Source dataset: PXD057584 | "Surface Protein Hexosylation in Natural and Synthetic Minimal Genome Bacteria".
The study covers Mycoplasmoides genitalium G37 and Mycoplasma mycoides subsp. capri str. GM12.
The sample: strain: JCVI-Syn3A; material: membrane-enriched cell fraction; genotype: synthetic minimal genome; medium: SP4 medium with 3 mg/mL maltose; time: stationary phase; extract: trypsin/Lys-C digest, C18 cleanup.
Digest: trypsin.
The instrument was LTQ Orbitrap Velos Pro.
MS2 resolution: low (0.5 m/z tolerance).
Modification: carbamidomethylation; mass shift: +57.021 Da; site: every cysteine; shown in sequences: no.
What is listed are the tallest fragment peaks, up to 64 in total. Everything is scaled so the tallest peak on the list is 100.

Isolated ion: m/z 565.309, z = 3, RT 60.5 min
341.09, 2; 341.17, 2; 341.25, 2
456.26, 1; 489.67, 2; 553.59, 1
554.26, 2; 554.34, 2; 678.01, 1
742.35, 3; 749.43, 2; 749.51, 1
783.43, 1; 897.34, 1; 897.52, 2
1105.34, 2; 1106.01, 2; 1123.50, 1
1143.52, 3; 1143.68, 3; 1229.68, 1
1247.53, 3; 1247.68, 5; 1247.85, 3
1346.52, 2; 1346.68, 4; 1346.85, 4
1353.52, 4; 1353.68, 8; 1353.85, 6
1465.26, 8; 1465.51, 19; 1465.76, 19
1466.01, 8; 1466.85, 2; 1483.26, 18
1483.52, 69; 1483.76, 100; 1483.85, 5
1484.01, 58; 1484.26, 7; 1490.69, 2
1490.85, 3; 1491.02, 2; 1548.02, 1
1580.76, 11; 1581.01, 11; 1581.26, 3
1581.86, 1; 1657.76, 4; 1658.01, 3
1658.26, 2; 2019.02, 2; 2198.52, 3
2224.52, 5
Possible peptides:
- LPHVNIGTIGHVDHGK: near certain
Mods: none
Chemical formula: C75H120N24O21
From protein: Elongation factor Tu (tuf, Q6MU81)
Neutral mass: 1692.905 Da
Order not shown by the fragments: N5-I9, G10-V12, G15-K16
What each peak is: 341.17: y3+ +HGK, 456.26: y4+ +D, 749.43: y7+ +GHV, 1247.68: y12+, 1346.85: y13+ +V, 1483.76: y14+ +H, 742.35: y14++, 1580.76: y15+ +P, 1353.68: b13+, 1490.85: b14+ +H, 1465.76: y14-H2O+